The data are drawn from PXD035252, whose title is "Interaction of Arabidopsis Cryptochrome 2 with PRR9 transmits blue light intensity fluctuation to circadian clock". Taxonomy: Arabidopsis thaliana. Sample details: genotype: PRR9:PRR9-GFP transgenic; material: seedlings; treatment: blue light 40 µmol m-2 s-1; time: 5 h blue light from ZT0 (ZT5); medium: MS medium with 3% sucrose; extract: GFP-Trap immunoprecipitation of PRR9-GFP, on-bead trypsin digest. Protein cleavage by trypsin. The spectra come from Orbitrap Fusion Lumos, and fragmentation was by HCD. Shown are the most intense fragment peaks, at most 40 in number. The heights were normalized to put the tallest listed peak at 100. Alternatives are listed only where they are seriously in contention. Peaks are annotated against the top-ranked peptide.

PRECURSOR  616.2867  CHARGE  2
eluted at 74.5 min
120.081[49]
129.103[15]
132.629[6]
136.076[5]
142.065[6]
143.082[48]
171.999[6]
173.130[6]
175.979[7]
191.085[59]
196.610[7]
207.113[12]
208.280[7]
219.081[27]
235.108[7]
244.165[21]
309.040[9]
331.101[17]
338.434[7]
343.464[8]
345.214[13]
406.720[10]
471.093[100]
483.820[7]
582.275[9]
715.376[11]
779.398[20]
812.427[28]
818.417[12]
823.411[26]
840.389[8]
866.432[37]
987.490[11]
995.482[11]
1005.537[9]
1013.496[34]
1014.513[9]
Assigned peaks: y2 = 244.165 | y3 = 345.214 | y7 = 779.398 | y8 = 866.432 | y9 = 1013.496 | b2 = 219.081 | y1-H2O = 129.103 | y9-H2O = 995.482 | a2 = 191.085 | imm F = 120.081
Best hit: SMFSGFTETPK [firm, 99%]
Chemical formula: C55H82N12O18S | Monoisotopic mass: 1230.5591 Da | Precursor error: -0.2 ppm | Backbone bonds with an ion: 5 of 10 | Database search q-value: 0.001 | Residues the ladder does not order: S1-M2, G5-E8, P10-K11